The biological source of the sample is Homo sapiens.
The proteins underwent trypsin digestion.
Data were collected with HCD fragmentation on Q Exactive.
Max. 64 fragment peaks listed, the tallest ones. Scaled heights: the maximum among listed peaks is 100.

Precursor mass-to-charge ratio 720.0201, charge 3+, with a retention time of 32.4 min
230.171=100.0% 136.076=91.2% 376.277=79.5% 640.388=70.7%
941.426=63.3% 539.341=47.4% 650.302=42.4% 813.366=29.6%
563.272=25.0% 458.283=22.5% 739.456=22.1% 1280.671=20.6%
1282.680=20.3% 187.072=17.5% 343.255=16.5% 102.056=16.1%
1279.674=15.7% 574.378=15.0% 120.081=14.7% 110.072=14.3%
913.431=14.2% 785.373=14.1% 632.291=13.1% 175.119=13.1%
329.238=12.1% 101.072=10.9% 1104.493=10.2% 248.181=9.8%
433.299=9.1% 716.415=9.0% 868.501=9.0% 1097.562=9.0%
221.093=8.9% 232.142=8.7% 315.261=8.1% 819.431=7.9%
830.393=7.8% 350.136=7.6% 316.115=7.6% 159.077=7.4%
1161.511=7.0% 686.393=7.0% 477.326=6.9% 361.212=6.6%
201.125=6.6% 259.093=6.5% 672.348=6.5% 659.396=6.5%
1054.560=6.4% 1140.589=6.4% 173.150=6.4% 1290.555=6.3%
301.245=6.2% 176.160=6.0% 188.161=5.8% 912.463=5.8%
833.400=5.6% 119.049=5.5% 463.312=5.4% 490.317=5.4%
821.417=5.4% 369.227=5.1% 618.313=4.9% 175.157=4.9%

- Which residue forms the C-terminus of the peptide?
  K, that is, lysine.

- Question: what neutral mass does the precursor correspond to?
  2157.038 Da, which is the difference m/z − 1.00728 multiplied by 3.

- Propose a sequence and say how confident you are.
  (+229.16)-MSDSYQYGEEVTYK(+229.16)
Confidence in the match: 99%

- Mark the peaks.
  101.072	imm Q
102.056	imm E
136.076	imm Y
159.077	int GE-CO
187.072	int GE
201.125	int VT
221.093	int YG
230.171	tag ion
259.093	int EE
316.115	int GEE
350.136	int YGE
361.212	b1
376.277	y1
539.341	y2
563.272	b3
632.291	b4-H2O
640.388	y3
650.302	b4
739.456	y4
785.373	a5
813.366	b5
868.501	y5
913.431	a6
941.426	b6
1054.560	y7
1104.493	b7
1161.511	b8
1290.555	b9

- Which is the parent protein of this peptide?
  Complement factor H (CFH, P08603), residues 945 to 958.

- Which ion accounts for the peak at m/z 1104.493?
  You are looking at b7 at m/z 1104.493, which corresponds to the first 7 residues (MSDSYQY), charge 1+.

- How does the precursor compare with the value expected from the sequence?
  The calculated m/z is 720.0187, so the error is +2.0 ppm.

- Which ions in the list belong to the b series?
  b1, b3, b4, b5, b6, b7, b8 and b9.